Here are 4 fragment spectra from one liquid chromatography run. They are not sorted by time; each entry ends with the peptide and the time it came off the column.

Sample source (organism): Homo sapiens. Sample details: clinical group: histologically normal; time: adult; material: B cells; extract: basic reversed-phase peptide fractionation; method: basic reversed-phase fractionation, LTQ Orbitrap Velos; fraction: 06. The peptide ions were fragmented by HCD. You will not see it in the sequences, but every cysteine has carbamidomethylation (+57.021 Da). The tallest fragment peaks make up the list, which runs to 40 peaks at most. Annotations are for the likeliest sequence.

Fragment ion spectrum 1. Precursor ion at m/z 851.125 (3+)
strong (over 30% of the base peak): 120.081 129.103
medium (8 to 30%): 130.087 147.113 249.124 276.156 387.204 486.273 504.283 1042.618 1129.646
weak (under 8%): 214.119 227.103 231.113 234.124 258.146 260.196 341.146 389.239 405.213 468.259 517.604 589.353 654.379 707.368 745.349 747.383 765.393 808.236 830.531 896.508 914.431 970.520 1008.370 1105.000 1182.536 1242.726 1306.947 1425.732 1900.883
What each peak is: 120.081 (imm(F)), 129.103 (y(1)-H2O), 130.087 (y(1)-NH3), 147.113 (y(1)), 214.119 (int. VN), 227.103 (int. PE), 249.124 (a(2)), 258.146 (y(2)-H2O), 276.156 (y(2)), 341.146 (int. PEN), 387.204 (b(3)-H2O), 389.239 (y(3)), 405.213 (b(3)), 486.273 (b(4)-H2O), 504.283 (b(4)), 589.353 (y(5)), 654.379 (int. PDKLSL), 747.383 (b(6)-H2O), 765.393 (b(6)), 830.531 (y(7)), 1042.618 (y(9)), 1129.646 (y(10)), 1242.726 (y(11))
Top hit: EFKVNFPENGFLSPDKLSLLEK
Estimated probability: 0.99
Other possibilities: none close
Elution time: 61.7 minutes

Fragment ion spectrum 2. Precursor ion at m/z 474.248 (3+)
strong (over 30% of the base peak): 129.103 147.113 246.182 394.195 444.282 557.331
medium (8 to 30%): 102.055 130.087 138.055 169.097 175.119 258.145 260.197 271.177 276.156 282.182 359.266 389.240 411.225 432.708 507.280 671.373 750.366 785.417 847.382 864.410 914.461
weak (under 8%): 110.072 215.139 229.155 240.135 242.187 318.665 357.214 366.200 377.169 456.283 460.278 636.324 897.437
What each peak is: 102.055 (imm(E)), 110.072 (imm(H)), 129.103 (y(1)-H2O), 130.087 (y(1)-NH3), 147.113 (y(1)), 169.097 (int. PA), 258.145 (y(2)-H2O), 276.156 (y(2)), 282.182 (int. PAL), 318.665 (b(5)++), 366.200 (a(3)), 377.169 (b(3)-NH3), 389.240 (y(3)), 394.195 (b(3)), 411.225 (int. PALE), 432.708 (b(7)++), 460.278 (y(4)), 507.280 (b(4)), 557.331 (y(5)), 636.324 (b(5)), 671.373 (y(6)), 750.366 (b(6)), 785.417 (y(7)), 847.382 (b(7)-NH3), 864.410 (b(7)), 897.437 (y(8)-NH3), 914.461 (y(8))
Top hit: (carb)-RGHLENNPALEK
Estimated probability: 0.99
Other possibilities: none close
Elution time: 18.4 minutes

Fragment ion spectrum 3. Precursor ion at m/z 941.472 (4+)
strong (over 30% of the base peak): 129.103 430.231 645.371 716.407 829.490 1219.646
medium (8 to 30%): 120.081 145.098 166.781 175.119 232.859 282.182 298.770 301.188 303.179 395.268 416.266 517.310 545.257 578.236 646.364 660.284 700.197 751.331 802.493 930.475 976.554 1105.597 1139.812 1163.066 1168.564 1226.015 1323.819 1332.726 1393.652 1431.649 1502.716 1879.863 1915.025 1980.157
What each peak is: 120.081 (imm(F)), 145.098 (a(2)), 175.119 (y(1)), 301.188 (b(3)), 303.179 (y(2)), 416.266 (y(3)), 430.231 (b(4)), 517.310 (y(4)), 545.257 (b(5)), 645.371 (y(5)), 660.284 (b(6)), 716.407 (y(6)), 829.490 (y(7)), 930.475 (y(24)+++), 976.554 (y(8)), 1105.597 (y(9)), 1219.646 (y(10)), 1332.726 (y(11))
Top hit: TAKEDDLNSFNATDLKDLSSHQLNEFLAQTLQR
Estimated probability: 0.99
Other possibilities: none close
Elution time: 67.8 minutes

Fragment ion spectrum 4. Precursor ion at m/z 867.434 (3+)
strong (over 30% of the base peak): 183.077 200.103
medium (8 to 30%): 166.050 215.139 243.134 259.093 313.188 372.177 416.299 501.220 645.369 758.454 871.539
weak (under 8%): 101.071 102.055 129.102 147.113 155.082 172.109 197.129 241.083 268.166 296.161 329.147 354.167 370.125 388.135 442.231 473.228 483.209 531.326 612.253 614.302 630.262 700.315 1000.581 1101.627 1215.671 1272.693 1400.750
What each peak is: 101.071 (imm(Q)), 102.055 (imm(E)), 129.102 (y(1)-H2O), 147.113 (y(1)), 172.109 (a(2)), 183.077 (b(2)-NH3), 200.103 (b(2)), 215.139 (int. LE-CO), 241.083 (int. EE-H2O), 243.134 (int. LE), 259.093 (int. EE), 296.161 (b(3)-NH3), 313.188 (b(3)), 354.167 (int. LEE-H2O), 370.125 (int. EEE-H2O), 372.177 (int. LEE), 388.135 (int. EEE), 416.299 (y(3)), 442.231 (b(4)), 501.220 (int. LEEE), 531.326 (y(4)), 645.369 (y(5)), 700.315 (b(6)), 758.454 (y(6)), 871.539 (y(7)), 1000.581 (y(8)), 1101.627 (y(9)), 1215.671 (y(10)), 1272.693 (y(11)), 1400.750 (y(12))
Top hit: AQLEEELEEEQGNTELINDRLK
Estimated probability: 0.99
Other possibilities: none close
Elution time: 46.2 minutes